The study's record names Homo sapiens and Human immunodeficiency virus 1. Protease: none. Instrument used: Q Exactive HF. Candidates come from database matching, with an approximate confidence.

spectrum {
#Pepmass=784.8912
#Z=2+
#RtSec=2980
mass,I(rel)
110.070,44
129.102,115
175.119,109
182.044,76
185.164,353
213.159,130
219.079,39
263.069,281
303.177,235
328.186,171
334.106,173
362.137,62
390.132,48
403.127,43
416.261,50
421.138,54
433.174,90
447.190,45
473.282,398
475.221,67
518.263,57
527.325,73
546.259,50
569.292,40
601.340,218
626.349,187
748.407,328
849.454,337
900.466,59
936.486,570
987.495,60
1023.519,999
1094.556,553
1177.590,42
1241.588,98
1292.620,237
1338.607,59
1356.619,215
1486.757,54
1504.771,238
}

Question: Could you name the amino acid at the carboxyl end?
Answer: Arginine [R].

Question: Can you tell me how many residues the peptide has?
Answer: The peptide has 14 residues.

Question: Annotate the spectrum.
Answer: 175.119 y1, 303.177 y2, 416.261 y3, 473.282 y4, 601.340 y5, 748.407 y6, 849.454 y7, 936.486 y8, 1023.519 y9, 1094.556 y10, 1241.588 y11, 1356.619 y12, 213.159 b2, 328.186 b3, 475.221 b4, 546.259 b5, 1177.590 y11-CH4SO, 1292.620 y12-CH4SO, 1338.607 y12-H2O, 569.292 b6-CH4SO, 185.164 a2, 518.263 a5, 219.079 M(ox)A internal, 263.069 DM(ox) internal, 334.106 DM(ox)A internal, 362.137 VDM(ox) internal, 421.138 DM(ox)AS internal, 433.174 VDM(ox)A internal

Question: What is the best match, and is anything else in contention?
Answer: IVDM(ox)ASSTFQGIQR
P(correct): 0.99

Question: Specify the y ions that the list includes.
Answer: y1, y2, y3, y4, y5, y6, y7, y8, y9, y10, y11 and y12.

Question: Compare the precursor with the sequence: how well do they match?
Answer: +0.9 ppm, based on a calculated m/z of 784.8905.

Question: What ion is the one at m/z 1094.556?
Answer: The signal at m/z 1094.556 corresponds to y10, namely the last 10 residues (ASSTFQGIQR), charge 1+.

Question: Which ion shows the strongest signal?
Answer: Assignment for m/z 1023.519: y9, i.e. the last 9 residues (SSTFQGIQR), charge 1+.